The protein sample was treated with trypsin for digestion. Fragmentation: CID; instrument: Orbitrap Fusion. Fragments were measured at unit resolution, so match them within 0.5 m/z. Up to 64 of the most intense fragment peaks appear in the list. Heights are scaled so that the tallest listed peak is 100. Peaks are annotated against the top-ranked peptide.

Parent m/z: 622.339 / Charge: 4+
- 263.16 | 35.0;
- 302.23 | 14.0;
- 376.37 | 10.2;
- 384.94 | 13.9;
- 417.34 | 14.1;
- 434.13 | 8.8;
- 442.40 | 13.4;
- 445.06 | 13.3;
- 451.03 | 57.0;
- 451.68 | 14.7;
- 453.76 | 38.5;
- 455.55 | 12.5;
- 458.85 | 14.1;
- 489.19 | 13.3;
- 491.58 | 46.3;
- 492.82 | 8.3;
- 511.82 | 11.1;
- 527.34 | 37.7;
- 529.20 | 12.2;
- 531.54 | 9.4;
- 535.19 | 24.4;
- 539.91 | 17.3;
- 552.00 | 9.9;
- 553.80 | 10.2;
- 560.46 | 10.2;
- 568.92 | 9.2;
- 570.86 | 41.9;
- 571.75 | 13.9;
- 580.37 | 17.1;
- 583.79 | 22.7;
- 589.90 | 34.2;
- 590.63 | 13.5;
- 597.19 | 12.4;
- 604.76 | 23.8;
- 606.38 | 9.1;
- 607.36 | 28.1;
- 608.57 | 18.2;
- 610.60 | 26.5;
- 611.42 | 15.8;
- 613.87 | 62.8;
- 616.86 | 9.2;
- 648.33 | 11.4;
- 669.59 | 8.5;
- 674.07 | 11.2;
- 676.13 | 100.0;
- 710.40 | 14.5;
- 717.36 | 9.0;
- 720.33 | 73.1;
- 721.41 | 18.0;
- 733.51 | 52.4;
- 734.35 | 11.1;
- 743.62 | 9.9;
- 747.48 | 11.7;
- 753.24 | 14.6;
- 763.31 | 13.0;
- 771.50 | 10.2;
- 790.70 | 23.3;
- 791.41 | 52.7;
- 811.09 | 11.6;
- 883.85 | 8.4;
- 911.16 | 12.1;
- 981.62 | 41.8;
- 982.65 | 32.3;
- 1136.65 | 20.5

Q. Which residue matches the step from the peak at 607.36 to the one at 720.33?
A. The match is leucine or isoleucine (L/I): gap 112.97, residue mass 113.08.

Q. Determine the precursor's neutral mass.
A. Mass (neutral) 2485.327 Da, computed as (m/z − 1.00728) × 4.

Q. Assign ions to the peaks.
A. 676.13 y11++; 720.33 b4; 451.03 y11+++; 791.41 y13++; 733.51 y12++; 570.86 y9++; 527.34 y8++; 589.90 y14+++; 607.36 b3; 1136.65 b7; 721.41 b4 isotope; 753.24 b11++; 384.94 y5++; 442.40 y6++; 674.07 b9++; 376.37 y1; 717.36 b10++; 669.59 y4

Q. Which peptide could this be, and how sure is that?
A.
* (+229.16)-DVYLWDDPLSAVDVHVGK(+229.16) [0.99]

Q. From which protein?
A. Multidrug resistance-associated protein (PAPYR_3321, A0ABQ8UMA8), residues 776 to 793.

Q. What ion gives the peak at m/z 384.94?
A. The ion y5++ accounts for m/z 384.94: the last 5 residues (VHVGK), charge 2+.

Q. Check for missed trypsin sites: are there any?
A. No, none.

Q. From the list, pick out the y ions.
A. y1, y4, y5, y6, y8, y9, y11, y12, y13 and y14.